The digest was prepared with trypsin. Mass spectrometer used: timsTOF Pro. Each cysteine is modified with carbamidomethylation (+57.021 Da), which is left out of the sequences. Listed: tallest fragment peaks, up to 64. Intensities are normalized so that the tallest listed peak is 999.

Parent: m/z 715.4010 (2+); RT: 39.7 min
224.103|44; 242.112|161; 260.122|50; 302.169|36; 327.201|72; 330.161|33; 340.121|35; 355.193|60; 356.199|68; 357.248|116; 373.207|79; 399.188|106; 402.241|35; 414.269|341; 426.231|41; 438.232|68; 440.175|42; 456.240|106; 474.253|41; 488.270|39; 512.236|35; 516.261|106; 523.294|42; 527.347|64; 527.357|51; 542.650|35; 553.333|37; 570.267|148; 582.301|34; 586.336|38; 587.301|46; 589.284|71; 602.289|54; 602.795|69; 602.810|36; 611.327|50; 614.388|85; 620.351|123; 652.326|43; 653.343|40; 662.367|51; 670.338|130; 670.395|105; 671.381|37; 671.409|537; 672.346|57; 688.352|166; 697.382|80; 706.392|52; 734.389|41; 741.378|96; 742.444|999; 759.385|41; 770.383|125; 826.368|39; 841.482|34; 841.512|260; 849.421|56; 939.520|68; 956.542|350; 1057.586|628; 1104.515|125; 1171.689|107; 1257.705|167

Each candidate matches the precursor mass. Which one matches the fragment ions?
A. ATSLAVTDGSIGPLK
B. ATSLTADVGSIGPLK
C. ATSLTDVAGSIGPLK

ATSLTDVAGSIGPLK (C). b and y ion matches: 10 for A, 12 for B and 16 for C.

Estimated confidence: 99%
Matched peaks: {"b3-H2O": 242.112, "b3": 260.122, "internal TSL": 302.169, "y7-H2O²⁺": 327.201, "b4-H2O": 355.193, "y3": 357.248, "b4": 373.207, "y4": 414.269, "b5-H2O": 456.240, "b5": 474.253, "y5": 527.357, "b6": 589.284, "y6": 614.388, "y13-H2O²⁺": 620.351, "b7-H2O": 670.338, "y7": 671.409, "b7": 688.352, "p-H2O²⁺": 706.392, "b8-H2O": 741.378, "y8": 742.444, "b8": 759.385, "y9": 841.512, "y10-NH3": 939.520, "y10": 956.542, "y11": 1057.586, "y13": 1257.705}